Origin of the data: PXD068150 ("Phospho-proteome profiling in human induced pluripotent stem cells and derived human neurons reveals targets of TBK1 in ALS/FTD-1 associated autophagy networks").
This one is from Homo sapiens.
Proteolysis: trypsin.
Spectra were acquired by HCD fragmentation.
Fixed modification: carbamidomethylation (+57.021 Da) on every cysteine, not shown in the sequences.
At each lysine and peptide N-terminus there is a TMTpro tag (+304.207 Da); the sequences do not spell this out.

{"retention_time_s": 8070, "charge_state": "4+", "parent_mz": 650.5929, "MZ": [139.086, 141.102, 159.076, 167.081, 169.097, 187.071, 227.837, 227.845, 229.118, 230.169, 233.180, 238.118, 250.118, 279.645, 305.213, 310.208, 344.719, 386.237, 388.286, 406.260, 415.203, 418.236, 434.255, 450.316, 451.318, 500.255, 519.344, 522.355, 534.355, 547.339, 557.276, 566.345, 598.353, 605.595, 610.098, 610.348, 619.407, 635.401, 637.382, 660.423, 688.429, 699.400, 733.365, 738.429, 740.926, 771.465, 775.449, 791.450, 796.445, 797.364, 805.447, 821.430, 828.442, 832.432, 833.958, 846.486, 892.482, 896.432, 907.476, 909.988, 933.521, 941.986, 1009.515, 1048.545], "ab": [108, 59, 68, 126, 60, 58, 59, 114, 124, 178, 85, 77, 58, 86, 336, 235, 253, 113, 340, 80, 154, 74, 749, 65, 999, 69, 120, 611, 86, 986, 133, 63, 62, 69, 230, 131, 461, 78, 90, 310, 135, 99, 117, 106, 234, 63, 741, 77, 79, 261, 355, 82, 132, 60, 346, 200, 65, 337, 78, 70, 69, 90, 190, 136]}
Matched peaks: 451.318 (y1 +K), 522.355 (y2 +A), 619.407 (y3 +P), 310.208 (y3++), 434.255 (b1 +E), 547.339 (b2 +I), 660.423 (b3 +I), 775.449 (b4 +D), 846.486 (b5 +A), 933.521 (b6 +S), 1048.545 (b7 +D), 740.926 (b8++ +K), 805.447 (b9++ +E), 833.958 (b10++ +G), 907.476 (b11++ +M(ox)), 688.429 (y4-H3PO4), 344.719 (y4-H3PO4++), 418.236 (y5-H3PO4++), 892.482 (y6-H3PO4), 828.442 (y10-H3PO4++), 796.445 (b9-H2O++), 941.986 (b12-H3PO4++), 406.260 (a1), 519.344 (a2), 141.102 (int(PA-CO)), 159.076 (int(AS)), 169.097 (int(PA)), 187.071 (int(DA)), 229.118 (int(ID)), 305.213 (cleaved tag)
Assignment: EIIDASDKEGM(ox)S(ph)PAK
Confidence: 99%
PTMs: oxidation on M11 and phosphorylation on S12 | Calculated monoisotopic mass: 2598.3434 Da | Precursor mass error: -0.3 ppm | Species: Homo sapiens